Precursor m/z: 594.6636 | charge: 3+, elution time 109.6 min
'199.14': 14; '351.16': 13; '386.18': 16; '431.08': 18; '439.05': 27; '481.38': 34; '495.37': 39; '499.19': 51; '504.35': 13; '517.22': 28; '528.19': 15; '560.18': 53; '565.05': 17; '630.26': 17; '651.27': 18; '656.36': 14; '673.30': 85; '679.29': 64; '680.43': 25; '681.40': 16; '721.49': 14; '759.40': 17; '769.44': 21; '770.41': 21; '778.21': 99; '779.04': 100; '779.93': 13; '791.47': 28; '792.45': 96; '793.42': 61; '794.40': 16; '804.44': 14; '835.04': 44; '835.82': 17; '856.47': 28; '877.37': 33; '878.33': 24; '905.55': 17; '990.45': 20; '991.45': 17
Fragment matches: y5 679.29 | y6 792.45 | y7 905.55 | y12^2 778.21 | y13^2 835.04 | b7 877.37 | b7^2 439.05 | b8 990.45 | b12^2 759.40 | y12-H2O^2 769.44 | a2 199.14 | y5 iso1 680.43 | y6 iso1 793.42 | b7 iso1 878.33
First choice: ILDK[Label:2H(4)]C[Carbamidomethyl]NEIINWLDK[Label:2H(4)], 0.99
Calculated mass: 1780.9633 Da | Precursor mass error: +3.2 ppm | Explained intensity: 44% | Cleavages seen: 6 of 13 | From protein: Heat shock cognate 71 kDa protein (HSPA8, P11142) | Taxon: Homo sapiens | Measured neutral mass: 1780.969 Da | Order taken from the database: D3-E7, N10-L12, D13-K14

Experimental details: The sample was obtained from Homo sapiens. The sample: strain: RPE-1; material: cell lysate; extract: GFP nanotrap immunoprecipitation; silac channels: GFP (light), GFP-SNX3 (medium), GFP-SNX12 (heavy). The peptides result from digestion with trypsin. Acquisition details: instrument LTQ Orbitrap Velos, fragmentation CID. Expect fragment mass errors of up to 0.5 m/z.